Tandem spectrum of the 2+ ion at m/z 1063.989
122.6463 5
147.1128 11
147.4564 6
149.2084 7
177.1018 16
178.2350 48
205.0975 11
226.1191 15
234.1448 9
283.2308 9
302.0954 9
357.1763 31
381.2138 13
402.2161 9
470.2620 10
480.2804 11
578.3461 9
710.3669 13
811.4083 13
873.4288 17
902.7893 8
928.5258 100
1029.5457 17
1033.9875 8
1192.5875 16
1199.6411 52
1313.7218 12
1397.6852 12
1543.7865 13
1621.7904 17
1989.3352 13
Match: GFADDPQGFYGVYTEVFSK
Estimated probability: 99%
Intensity explained: 27%
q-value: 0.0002
Species: Trichoplusia ni
Observed mass: 2125.963 Da
Residues the ladder does not order: G1-F2, A3-D5, P6-F9, Y10-V12, T14-E15
Peaks accounted for: 1621.7904: y14, 873.4288: y7, 177.1018: a2, 1192.5875: y10, 710.3669: y6, 381.2138: y3, 811.4083: y14^2, 480.2804: y4, 147.1128: y1, 205.0975: b2, 234.1448: y2

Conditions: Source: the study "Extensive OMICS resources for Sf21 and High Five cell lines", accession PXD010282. Organisms in this study: Spodoptera frugiperda and Trichoplusia ni. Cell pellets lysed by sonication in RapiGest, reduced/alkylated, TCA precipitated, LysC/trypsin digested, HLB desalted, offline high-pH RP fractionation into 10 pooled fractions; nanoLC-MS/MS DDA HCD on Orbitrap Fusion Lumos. Recorded for this sample: strain: High Five; material: cells; extract: tryptic peptides, high pH reversed-phase prefractionated; method: MaxQuant Andromeda peak list, HCD FTMS. Proteolytic enzyme: trypsin. These are deconvoluted peaks, so an ion of higher charge, the precursor included, can appear at its 1+ m/z.